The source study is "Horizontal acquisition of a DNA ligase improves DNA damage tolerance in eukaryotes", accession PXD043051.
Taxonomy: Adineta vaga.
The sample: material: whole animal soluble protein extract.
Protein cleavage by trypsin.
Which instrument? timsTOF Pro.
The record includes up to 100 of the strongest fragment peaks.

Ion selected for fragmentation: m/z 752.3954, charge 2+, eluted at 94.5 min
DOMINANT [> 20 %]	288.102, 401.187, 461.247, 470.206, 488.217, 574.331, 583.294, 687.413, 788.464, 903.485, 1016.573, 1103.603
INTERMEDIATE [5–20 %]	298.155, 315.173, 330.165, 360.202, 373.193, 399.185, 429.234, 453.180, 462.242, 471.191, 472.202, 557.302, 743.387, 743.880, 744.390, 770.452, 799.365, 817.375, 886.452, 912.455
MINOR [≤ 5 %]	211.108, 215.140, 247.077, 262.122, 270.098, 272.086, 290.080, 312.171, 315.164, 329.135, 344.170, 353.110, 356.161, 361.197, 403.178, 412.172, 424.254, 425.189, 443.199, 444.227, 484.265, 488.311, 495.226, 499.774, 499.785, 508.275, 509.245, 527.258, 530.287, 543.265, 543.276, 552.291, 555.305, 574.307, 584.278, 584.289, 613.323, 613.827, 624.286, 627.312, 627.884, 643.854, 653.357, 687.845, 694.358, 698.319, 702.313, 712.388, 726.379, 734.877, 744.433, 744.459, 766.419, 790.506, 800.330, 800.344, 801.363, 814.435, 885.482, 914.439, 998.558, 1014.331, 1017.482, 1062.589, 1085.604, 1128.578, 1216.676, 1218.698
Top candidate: (ac)-MNLSLDTILTNAR
Estimated probability: 0.99
Elemental formula: C63H110N18O22S
Theoretical neutral mass: 1502.7763 Da
Precursor error: -0.0 ppm
Intensity explained: 76%
Cleavages seen: 9 of 12
Residues whose order the peaks leave open: M1-N2, N11-R13
Interpreted peaks:
215.14: internal TI
288.10: b2
315.16: internal NLS
330.17: internal LDT
360.20: y3
373.19: a3
401.19: b3
429.23: internal LSLD
461.25: y4
470.21: b4-H2O
471.19: b4-NH3
488.22: b4
499.79: y9-H2O++
557.30: y5-NH3
574.33: y5
583.29: b5-H2O
584.28: b5-NH3
687.41: y6
698.32: b6-H2O
743.39: precursor-H2O++
743.88: precursor-NH3++
770.45: y7-H2O
788.46: y7
799.37: b7-H2O
800.34: b7-NH3
817.38: b7
885.48: y8-H2O
903.49: y8
912.46: b8-H2O
998.56: y9-H2O
1016.57: y9
1085.60: y10-H2O
1103.60: y10